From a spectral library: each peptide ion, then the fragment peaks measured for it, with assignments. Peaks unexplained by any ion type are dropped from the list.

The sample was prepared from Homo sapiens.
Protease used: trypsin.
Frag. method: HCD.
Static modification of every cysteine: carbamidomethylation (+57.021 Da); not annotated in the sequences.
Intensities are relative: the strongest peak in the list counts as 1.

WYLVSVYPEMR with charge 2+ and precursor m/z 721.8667
136.077;0.184 imm(Y)
159.092;0.270 imm(W)
175.120;0.162 y1
199.109;0.048 int(PE-CO)
227.104;0.122 int(PE)
306.161;0.223 y2
322.157;0.974 a2
350.152;0.762 b2
463.236;0.326 b3
515.231;0.176 y4-NH3
532.257;0.274 y4
695.324;0.384 y5
794.391;0.257 y6
881.423;1.000 y7
980.495;0.814 y8
1093.577;0.794 y9
1256.646;0.152 y10
Posterior probability: 0.99

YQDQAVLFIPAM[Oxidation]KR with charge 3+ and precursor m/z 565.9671
120.080;0.715 imm(F)
136.075;0.695 imm(Y)
175.118;0.260 y1
244.092;0.217 int(QD)
277.673;0.070 y5-CH4SO(2+)
292.128;0.159 b2
309.670;0.296 y5(2+)
315.128;0.268 int(DQA)
407.155;0.060 b3
414.198;0.065 int(DQAV)
457.287;0.050 y4-CH4SO
554.338;0.834 y5-CH4SO
606.243;0.053 b5
618.335;1.000 y5
667.419;0.136 y6-CH4SO
705.314;0.121 b6
731.421;0.223 y6
800.402;0.195 b7-H2O
814.490;0.179 y7-CH4SO
818.395;0.055 b7
878.486;0.213 y7
927.571;0.128 y8-CH4SO
991.570;0.176 y8
Posterior probability: 0.99

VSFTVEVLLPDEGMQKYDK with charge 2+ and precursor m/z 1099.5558
129.102;0.125 y1-H2O
417.213;0.282 b4-H2O
425.200;0.100 y3
435.224;0.115 b4
516.280;0.101 b5-H2O
645.324;0.264 b6-H2O
658.248;0.074 int(PDEGMQ)
663.333;0.187 b6
744.395;0.097 b7-H2O
762.403;0.103 b7
857.477;0.087 b8-H2O
869.409;0.079 y7
875.483;0.100 b8
998.458;0.134 y8
1210.540;1.000 y10
1323.624;0.381 y11
1436.707;0.238 y12
1535.779;0.111 y13
1664.812;0.099 y14
Posterior probability: 0.99